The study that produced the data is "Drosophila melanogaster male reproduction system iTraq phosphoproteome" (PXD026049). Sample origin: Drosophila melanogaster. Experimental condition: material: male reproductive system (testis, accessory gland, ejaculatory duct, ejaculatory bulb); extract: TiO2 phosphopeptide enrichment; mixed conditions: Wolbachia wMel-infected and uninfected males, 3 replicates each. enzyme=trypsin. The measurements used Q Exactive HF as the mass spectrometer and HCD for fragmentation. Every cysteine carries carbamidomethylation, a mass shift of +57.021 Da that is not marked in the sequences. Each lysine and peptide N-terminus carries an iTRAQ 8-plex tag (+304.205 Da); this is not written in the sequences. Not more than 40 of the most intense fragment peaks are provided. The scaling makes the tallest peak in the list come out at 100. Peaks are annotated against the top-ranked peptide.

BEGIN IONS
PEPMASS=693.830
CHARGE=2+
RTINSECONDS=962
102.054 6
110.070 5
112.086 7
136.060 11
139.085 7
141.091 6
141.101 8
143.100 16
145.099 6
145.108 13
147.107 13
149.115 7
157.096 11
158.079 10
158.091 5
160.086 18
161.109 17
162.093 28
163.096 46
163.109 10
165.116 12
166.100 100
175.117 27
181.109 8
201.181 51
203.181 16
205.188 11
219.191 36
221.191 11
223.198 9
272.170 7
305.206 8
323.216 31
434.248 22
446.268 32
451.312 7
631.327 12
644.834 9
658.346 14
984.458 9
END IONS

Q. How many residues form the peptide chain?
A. The peptide has 9 residues.

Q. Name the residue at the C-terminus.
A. Arginine, i.e. R.

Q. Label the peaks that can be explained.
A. 102.054 is imm(E) | 112.086 is imm(R-NH3) | 158.091 is y1-NH3+ | 175.117 is y1+ | 434.248 is b1+ | 446.268 is y4+ | 631.327 is b3-H3PO4+ | 644.834 is prec-H3PO4++ | 658.346 is y6+

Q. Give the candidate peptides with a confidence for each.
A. EQS[Phospho]PDGTLR 0.99

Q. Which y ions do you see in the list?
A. y1, y4 and y6.

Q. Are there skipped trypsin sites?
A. Missed sites: 0.

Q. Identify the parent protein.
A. Short stop, isoform O (shot, E1JH63), residues 4972 to 4980.